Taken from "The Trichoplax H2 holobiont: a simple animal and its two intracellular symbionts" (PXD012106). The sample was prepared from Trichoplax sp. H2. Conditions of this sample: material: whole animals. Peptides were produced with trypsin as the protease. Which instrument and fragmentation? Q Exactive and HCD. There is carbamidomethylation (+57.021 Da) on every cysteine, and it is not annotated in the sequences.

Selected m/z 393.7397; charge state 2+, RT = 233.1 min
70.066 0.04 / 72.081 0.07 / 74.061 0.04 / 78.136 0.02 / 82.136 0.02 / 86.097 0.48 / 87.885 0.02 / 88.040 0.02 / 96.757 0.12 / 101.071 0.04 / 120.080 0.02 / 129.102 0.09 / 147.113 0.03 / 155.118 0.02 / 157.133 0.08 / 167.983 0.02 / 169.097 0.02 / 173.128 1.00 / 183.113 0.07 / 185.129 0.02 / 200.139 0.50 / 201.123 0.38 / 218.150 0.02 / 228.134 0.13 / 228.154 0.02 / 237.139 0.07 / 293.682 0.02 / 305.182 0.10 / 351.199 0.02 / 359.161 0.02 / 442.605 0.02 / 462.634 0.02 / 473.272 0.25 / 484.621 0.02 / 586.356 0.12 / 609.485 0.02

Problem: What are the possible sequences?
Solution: TVLPASAK 98%

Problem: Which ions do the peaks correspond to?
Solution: 173.128 -> a2, 200.139 -> y2-H2O, 86.097 -> Imm-L/I, 201.123 -> b2, 473.272 -> y5, 228.134 -> y5-H2O^2, 586.356 -> y6, 305.182 -> y3, 129.102 -> y1-H2O, 237.139 -> y5^2, 72.081 -> Imm-V, 183.113 -> b2-H2O, 70.066 -> Imm-P, 74.061 -> a1, 147.113 -> y1, 293.682 -> y6^2, 169.097 -> internal PA, 218.150 -> y2

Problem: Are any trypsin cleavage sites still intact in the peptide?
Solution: There are none.